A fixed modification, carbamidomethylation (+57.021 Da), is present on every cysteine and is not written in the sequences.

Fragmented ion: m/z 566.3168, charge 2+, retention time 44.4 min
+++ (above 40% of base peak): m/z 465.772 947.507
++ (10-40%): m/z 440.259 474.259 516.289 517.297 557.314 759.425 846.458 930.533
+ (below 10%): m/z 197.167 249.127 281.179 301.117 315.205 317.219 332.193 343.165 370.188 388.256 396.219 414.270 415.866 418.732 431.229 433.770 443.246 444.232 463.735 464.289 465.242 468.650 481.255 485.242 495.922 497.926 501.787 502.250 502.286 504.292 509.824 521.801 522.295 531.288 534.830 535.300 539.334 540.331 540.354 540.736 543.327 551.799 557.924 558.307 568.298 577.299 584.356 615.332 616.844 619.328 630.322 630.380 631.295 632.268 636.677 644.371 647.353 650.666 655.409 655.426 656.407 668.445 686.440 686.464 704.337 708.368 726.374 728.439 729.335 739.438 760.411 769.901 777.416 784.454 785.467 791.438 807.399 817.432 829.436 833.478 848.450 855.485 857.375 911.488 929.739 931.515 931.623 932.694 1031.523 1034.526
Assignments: y3 = 317.219 | y4 = 388.256 | y5 = 517.297 | y6 = 630.380 | y7 = 759.425 | y8 = 846.458 | y9 = 947.507 | y9(2+) = 474.259 | b5 = 502.250 | b6 = 615.332 | y8-NH3 = 829.436 | b7-H2O = 726.374 | p-H2O(2+) = 557.314
Proposed sequence: ALTSELEALGK (prob. 99%)
Precursor mass error: +0.7 ppm
Explained intensity: 32%
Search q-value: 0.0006
From protein: 17beta-estradiol 17-dehydrogenase (HSD17B13, Q29RS1)
Location: 198-208
Protein's organism: Bos taurus

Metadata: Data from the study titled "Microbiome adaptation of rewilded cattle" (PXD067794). Organism: Bos taurus. The sample: material: feces; setting: rewilded free-ranging herd, forest and coastal foraging; extract: microbial cell protein, in-gel tryptic digest. Digestion of the proteins employed trypsin. Tandem mass spectra were obtained on timsTOF Pro.